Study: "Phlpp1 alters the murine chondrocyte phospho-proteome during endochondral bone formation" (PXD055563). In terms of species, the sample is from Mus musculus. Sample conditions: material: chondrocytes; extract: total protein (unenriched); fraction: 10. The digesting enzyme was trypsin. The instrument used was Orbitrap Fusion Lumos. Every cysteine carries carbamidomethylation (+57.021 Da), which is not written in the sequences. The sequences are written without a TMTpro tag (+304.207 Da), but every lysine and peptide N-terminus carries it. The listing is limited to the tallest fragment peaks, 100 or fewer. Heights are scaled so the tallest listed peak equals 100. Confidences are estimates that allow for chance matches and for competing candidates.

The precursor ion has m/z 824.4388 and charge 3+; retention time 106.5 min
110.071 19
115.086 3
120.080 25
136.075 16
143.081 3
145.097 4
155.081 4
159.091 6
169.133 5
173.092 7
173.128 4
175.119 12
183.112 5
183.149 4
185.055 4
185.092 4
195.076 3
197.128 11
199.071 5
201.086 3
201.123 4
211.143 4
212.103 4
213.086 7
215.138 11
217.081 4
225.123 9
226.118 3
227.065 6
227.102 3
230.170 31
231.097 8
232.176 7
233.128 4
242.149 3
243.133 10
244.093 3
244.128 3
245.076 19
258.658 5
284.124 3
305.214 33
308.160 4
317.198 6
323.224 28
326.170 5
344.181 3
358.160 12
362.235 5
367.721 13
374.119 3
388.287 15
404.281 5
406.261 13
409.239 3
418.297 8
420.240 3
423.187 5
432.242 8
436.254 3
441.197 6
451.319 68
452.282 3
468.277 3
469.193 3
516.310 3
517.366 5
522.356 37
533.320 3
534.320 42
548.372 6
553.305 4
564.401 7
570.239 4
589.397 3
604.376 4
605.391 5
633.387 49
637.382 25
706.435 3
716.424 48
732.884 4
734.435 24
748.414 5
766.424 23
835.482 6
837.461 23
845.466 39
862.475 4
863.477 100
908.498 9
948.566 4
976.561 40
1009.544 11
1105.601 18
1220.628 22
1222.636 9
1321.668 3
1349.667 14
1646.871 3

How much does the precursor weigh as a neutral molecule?
Using (m/z − 1.00728) × 3, the mass is 2470.295 Da.

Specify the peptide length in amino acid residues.
Residues: 17.

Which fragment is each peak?
115.086  internal AA-CO
143.081  internal AA
145.097  internal TA-CO
155.081  internal TA-H2O
173.092  internal TA
173.128  internal VT-CO
183.112  internal VT-H2O
197.128  internal LT-H2O
201.086  internal AE
201.123  internal VT
213.086  internal TE-H2O
215.138  internal LT
217.081  internal ED-CO
225.123  internal EL-H2O
226.118  internal TAA-H2O
227.065  internal ED-H2O
231.097  internal TE
243.133  internal EL
244.128  internal TAA
245.076  internal ED
305.214  tag ion
326.170  internal TEL-H2O
344.181  internal TEL
358.160  internal LED
374.119  internal EDE
406.261  b1
451.319  y1
516.310  b2-H2O
522.356  y2
534.320  b2
553.305  y8-NH3 2+
605.391  a3
633.387  b3
637.382  y3
706.435  a4
716.424  b4-H2O
734.435  b4
748.414  y4-H2O
766.424  y4
835.482  a5
837.461  y5
845.466  b5-H2O
863.477  b5
908.498  y6
948.566  a6
976.561  b6
1009.544  y7
1105.601  b7
1220.628  b8
1321.668  a9
1349.667  b9

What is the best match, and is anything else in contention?
TQVTELEDELTAAEDAK, 99%

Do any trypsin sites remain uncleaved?
No, none.

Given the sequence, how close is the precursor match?
Computed m/z 824.4385, giving +0.4 ppm error.

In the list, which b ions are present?
b1, b2, b3, b4, b5, b6, b7, b8 and b9.

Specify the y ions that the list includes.
y1, y2, y3, y4, y5, y6 and y7.